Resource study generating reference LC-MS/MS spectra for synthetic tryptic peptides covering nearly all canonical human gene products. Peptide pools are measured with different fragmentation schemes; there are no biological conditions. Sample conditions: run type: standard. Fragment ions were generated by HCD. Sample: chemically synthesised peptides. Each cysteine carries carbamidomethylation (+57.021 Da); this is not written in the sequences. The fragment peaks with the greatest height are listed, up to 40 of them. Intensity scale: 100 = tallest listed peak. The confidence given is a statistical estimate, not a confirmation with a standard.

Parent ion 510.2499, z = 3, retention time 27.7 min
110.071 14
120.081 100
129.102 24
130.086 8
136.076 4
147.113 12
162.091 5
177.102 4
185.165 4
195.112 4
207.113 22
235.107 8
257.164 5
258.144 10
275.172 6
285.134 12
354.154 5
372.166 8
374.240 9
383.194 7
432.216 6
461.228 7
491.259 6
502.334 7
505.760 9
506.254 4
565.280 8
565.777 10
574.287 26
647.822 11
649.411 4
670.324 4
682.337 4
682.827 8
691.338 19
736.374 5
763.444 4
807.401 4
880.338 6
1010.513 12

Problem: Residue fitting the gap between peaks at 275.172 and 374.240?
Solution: Peak-to-peak difference 99.068; matches valine (V), residue mass 99.068.

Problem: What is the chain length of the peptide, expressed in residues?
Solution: 12 amino acid residues.

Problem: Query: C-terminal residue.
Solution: K, lysine.

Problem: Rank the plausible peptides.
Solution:
- FSFHSCNFKVQK, very high, 99%

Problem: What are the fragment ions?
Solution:
- immonium F, 120.081
- y9 2+, 574.287
- y1-H2O, 129.102
- a2, 207.113
- y11 2+, 691.338
- immonium H, 110.071
- y8, 1010.513
- y1, 147.113
- internal-FH, 285.134
- y10 2+, 647.822
- y2-NH3, 258.144
- y9-NH3 2+, 565.777
- y3, 374.240
- y8 2+, 505.760
- y9-H2O 2+, 565.280
- internal-SFH, 372.166
- b2, 235.107
- y1-NH3, 130.086
- y11 3+, 461.228
- y9 3+, 383.194
- y4, 502.334
- b7, 880.338
- y2, 275.172
- y10 3+, 432.216
- internal-SFH-H2O, 354.154
- y11-H2O 2+, 682.337
- y6, 763.444